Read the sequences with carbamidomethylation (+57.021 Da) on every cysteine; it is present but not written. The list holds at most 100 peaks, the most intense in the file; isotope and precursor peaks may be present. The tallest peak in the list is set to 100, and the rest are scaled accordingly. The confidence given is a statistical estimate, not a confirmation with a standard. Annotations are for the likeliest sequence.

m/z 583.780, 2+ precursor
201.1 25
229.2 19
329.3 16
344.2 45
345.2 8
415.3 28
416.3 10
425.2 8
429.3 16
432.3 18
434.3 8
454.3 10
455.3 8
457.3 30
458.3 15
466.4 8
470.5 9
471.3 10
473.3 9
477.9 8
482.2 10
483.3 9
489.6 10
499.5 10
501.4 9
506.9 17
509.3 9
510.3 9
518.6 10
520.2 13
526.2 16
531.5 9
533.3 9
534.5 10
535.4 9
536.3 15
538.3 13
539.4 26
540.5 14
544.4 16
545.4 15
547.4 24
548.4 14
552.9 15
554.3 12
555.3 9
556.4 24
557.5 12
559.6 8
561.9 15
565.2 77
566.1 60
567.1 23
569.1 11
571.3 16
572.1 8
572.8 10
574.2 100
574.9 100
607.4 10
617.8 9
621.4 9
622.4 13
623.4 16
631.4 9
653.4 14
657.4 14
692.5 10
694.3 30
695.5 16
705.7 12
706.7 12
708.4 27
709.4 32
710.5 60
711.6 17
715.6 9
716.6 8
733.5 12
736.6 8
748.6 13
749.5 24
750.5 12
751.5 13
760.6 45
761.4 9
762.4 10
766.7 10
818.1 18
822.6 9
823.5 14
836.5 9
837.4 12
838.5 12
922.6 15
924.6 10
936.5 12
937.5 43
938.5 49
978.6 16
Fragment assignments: 536.3 is y4 | 623.4 is y5 | 710.5 is y6 | 823.5 is y7 | 938.5 is y8 | 229.2 is b2 | 344.2 is b3 | 457.3 is b4 | 544.4 is b5 | 631.4 is b6 | 201.1 is a2 | 574.9 is p-H2O++ | 711.6 is y6 13C
Sequence: DIDISSP(ox)EFK, probability 0.70

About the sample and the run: Sample origin: Homo sapiens. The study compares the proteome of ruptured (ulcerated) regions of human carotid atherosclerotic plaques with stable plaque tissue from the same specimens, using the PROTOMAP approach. Sample details: material: carotid atherosclerotic plaque tissue; clinical group: carotid atherosclerosis; method: SDS-PAGE in-gel tryptic digest, label-free LC-MS/MS; fraction: gel band 1. Proteolysis was carried out with trypsin. The method of fragmentation was CID. Expect fragment mass errors of up to 0.5 m/z.